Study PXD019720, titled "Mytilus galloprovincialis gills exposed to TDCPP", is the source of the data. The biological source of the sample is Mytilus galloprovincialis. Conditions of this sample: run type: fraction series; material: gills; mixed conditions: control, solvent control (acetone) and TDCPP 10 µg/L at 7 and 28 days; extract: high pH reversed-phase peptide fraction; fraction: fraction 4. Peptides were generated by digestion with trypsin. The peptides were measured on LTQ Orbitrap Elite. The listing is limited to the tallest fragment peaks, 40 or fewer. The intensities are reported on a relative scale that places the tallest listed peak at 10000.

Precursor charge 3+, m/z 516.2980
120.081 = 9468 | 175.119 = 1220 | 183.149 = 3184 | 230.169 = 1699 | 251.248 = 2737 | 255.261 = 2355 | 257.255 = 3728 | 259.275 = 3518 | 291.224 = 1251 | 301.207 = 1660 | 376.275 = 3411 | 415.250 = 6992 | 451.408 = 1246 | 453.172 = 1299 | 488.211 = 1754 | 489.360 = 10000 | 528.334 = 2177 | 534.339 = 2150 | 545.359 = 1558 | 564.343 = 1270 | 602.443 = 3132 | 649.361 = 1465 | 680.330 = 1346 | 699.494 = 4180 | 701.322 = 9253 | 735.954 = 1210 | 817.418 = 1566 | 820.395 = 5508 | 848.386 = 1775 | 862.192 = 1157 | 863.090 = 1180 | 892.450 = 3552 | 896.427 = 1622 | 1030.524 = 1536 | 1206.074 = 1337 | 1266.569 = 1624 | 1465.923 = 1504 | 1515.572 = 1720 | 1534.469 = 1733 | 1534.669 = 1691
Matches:
#1 DRDTVNFPILK(tmt) - firm
Chemical formula: C67[13C]4H116N17[15N]O20
Error: +0.3 ppm
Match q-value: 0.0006
Neutral mass: 1545.872 Da
Order taken from the database: D1-T4, V5-N6
Annotation: y(1) = 376.275 | y(2) = 489.360 | y(3) = 602.443 | y(4) = 699.494 | b(4) = 488.211 | b(6) = 701.322 | b(7) = 848.386 | a(7) = 820.395 | imm. F = 120.081 | tag ion = 230.169